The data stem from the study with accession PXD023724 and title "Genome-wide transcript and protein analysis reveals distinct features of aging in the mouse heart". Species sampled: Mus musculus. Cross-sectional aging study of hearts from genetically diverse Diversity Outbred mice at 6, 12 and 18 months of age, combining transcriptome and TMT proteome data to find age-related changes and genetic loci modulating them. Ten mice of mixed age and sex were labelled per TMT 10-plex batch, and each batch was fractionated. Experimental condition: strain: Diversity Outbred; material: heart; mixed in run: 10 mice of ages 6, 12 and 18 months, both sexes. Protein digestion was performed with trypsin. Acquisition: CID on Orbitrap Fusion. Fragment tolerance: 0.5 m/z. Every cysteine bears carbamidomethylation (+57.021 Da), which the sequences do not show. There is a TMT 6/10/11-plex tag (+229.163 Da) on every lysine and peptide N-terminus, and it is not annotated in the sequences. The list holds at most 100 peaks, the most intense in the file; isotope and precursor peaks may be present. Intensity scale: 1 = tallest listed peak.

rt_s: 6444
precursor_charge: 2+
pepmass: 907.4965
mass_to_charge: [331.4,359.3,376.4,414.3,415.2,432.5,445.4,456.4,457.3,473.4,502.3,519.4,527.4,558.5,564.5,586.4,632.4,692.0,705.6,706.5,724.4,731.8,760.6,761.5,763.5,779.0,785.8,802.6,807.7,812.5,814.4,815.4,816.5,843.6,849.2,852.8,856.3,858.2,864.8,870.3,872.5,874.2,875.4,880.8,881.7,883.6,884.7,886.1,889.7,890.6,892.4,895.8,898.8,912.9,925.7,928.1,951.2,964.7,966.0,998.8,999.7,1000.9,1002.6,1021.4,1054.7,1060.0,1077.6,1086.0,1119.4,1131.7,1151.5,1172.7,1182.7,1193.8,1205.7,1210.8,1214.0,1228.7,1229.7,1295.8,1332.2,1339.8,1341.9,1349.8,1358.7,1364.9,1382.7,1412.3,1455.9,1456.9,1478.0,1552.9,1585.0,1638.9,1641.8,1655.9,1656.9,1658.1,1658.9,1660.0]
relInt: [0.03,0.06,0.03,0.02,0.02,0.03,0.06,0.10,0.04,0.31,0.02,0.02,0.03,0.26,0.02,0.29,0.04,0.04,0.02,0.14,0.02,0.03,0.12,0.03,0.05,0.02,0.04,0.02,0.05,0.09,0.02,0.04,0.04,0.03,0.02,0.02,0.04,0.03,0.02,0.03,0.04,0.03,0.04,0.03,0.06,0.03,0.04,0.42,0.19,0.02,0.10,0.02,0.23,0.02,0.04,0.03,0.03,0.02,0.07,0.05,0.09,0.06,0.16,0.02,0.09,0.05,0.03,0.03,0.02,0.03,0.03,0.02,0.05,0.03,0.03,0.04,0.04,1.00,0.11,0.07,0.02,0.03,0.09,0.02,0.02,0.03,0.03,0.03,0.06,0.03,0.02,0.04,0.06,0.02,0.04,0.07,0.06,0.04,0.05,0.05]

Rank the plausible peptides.
ENIPELEQLSIGSR
Posterior probability: 0.99

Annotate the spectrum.
432.5 (y4), 519.4 (y5), 632.4 (y6), 760.6 (y7), 889.7 (y8), 1002.6 (y9), 1131.7 (y10), 1228.7 (y11), 1341.9 (y12), 1455.9 (y13), 359.3 (b1), 473.4 (b2), 586.4 (b3), 812.5 (b5), 925.7 (b6), 1054.7 (b7), 1182.7 (b8), 1295.8 (b9), 1382.7 (b10), 1552.9 (b12), 872.5 (y8-NH3), 1210.8 (y11-H2O), 456.4 (b2-NH3), 1478.0 (b11-H2O), 331.4 (a1), 558.5 (a3), 898.8 (prec-H2O^2+), 457.3 (b2-NH3 M+1), 761.5 (y7 M+1), 890.6 (y8 M+1), 1229.7 (y11 M+1), 1456.9 (y13 M+1)

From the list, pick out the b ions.
b1, b2, b3, b5, b6, b7, b8, b9, b10 and b12.

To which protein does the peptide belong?
Protein prune homolog 2 (Prune2, Q52KR3), residues 2551 to 2564.

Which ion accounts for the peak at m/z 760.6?
At m/z 760.6: y7, corresponding to the last 7 residues (QLSIGSR), charge 1+.